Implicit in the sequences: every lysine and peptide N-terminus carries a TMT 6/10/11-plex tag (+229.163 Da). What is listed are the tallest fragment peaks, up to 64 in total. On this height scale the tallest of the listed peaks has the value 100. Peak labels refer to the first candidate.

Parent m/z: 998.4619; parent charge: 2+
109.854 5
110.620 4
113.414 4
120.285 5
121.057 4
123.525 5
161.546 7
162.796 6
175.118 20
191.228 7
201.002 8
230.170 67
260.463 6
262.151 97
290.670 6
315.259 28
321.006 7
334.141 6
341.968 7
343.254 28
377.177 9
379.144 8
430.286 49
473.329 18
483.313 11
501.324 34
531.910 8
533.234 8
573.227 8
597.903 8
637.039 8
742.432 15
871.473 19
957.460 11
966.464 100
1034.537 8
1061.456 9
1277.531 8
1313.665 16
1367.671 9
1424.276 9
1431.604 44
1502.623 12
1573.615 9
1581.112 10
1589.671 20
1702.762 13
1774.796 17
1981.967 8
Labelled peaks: {"175.12": "y1", "262.15": "y2", "377.18": "y3", "343.25": "b1", "430.29": "b2", "501.32": "b3", "742.43": "b6", "871.47": "b7", "1034.54": "b8", "1061.46": "y9-CH4SO", "1277.53": "y11-CH4SO", "1431.60": "y13-CH4SO", "1589.67": "y15-CH4SO", "483.31": "b3-H2O", "1367.67": "b11-CH4SO", "315.26": "a1", "473.33": "a3", "966.46": "precursor-CH4SO++", "230.17": "tag ion"}
Candidate peptides:
1. LSAPGSEYSM(ox)YSTDSR, confident, 99%
Chemical formula: C81[13C]4H131N20[15N]O32S | Mass error: -0.1 ppm | Matched intensity: 71% | Cleavages seen: 9 of 15 | From protein: Tight junction protein 1 (TJP1, O97758) | Location: 822-837 | Measured neutral mass: 1994.909 Da | Cleavage: one end was not made by the enzyme | Order not fixed by the main ion series: P4-S6, S9-T13

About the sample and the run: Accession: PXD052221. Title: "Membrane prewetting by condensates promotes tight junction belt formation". Sampled organism(s): Canis lupus familiaris. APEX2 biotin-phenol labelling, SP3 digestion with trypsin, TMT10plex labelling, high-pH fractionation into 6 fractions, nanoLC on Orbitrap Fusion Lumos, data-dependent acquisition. Experimental condition: strain: MDCK-II. Proteins were cut into peptides with trypsin. For these measurements the instrument was Orbitrap Fusion Lumos.